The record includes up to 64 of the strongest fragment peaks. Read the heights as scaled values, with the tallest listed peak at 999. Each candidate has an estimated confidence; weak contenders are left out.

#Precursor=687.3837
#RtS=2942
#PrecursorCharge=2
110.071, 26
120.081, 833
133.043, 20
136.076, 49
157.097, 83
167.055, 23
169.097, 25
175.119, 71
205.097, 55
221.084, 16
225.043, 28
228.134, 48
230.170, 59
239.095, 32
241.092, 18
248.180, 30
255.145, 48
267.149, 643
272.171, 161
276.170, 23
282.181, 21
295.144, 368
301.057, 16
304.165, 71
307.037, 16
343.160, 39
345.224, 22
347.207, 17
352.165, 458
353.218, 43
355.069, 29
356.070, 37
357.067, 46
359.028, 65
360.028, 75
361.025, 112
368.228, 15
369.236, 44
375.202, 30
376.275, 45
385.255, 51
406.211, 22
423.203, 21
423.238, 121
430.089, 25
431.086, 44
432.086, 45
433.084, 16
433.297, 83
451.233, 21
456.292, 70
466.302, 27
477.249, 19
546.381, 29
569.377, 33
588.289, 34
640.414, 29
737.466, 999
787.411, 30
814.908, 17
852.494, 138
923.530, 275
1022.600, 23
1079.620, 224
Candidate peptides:
  FFGVADPALALPR: very strong
Chemical formula: C66H100N16O16; Theoretical neutral mass: 1372.7503 Da; Mass error: +1.8 ppm; Bond coverage: 11 of 12; Order not shown by the fragments: none
Fragment assignments: 120.08 = immonium F, 157.10 = int. GV, 169.10 = int. PA, 175.12 = y1+, 205.10 = int. FG, 228.13 = int. GVA, 255.15 = y2-NH3+, 267.15 = a2+, 272.17 = y2+, 282.18 = int. PAL, 295.14 = b2+, 304.17 = int. FGV, 343.16 = int. GVAD, 352.17 = b3+, 353.22 = int. PALA, 368.23 = y3-NH3+, 369.24 = y7++, 375.20 = int. FGVA, 385.26 = y3+, 423.24 = a4+, 451.23 = b4+, 456.29 = y4+, 466.30 = int. PALAL, 569.38 = y5+, 640.41 = y6+, 737.47 = y7+, 852.49 = y8+, 923.53 = y9+, 1022.60 = y10+, 1079.62 = y11+

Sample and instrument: The sample was obtained from Oceanidesulfovibrio marinus. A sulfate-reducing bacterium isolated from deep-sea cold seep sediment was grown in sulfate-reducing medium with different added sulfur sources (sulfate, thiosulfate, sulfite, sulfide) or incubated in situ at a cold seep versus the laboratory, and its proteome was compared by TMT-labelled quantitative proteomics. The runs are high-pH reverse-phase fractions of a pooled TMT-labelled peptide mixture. Experimental condition: run type: fraction series; strain: CS1; material: cells. Enzyme: trypsin. The instrument in this experiment was Q Exactive Plus; ions were fragmented by HCD.